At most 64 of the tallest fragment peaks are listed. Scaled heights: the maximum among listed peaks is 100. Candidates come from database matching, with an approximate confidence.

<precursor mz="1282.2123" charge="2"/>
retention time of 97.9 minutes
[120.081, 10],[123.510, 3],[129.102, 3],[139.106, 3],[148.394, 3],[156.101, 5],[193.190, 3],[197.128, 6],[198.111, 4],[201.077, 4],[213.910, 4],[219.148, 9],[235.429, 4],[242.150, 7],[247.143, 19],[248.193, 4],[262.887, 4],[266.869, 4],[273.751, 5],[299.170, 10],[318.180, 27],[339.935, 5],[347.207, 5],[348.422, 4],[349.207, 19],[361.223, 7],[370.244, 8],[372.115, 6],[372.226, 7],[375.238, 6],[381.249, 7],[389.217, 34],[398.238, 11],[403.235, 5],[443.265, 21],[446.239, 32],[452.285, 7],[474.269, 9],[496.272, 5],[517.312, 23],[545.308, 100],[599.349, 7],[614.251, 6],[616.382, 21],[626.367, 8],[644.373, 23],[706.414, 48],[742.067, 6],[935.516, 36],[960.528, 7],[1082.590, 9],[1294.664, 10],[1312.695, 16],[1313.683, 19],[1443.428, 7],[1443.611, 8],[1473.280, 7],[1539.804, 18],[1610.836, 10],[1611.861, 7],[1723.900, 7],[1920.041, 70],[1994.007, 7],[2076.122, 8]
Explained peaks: y3 +TTK = 349.207 | y4 +F = 496.272 | y6 +PL = 706.414 | y9 +GAT = 935.516 | y10 +F = 1082.590 | y14 = 1539.804 | y15 +A = 1610.836 | y16 +L = 1723.900 | y18 +PV = 1920.041 | y18++ = 960.528 | y20 +GV = 2076.122 | b2 +FV = 247.143 | b3 +A = 318.180 | b4 +A = 389.217 | b6 +VG = 545.308 | b7 +V = 644.373 | y1-H2O = 129.102 | y12-H2O = 1294.664 | b7-H2O = 626.367 | b16-NH3 = 1611.861 | a2 = 219.148 | a4 = 361.223 | a6 = 517.312 | a7 = 616.382 | VP internal = 197.128 | VAA internal = 242.150 | LAN internal = 299.170 | PVLA internal = 381.249 | VLAN internal = 398.238 | immonium F = 120.081
Proposed sequence: FVAAVGVPVLANITEFGATPLFTTK
ID confidence: firm, 99%
Measured neutral mass: 2562.410 Da

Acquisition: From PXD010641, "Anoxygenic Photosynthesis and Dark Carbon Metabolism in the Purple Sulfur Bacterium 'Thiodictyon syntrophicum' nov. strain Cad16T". The material is from Candidatus Thiodictyon syntrophicum str. Cad16. The sample: strain: Cad16T; genome: GCA_002813775.1; material: cells from in situ dialysis bag culture; medium: autotrophic Pfennig's medium II; setting: Lake Cadagno chemocline, in situ. Digestion enzyme: trypsin. The fragmentation method was HCD, and the measurements were made on Q Exactive.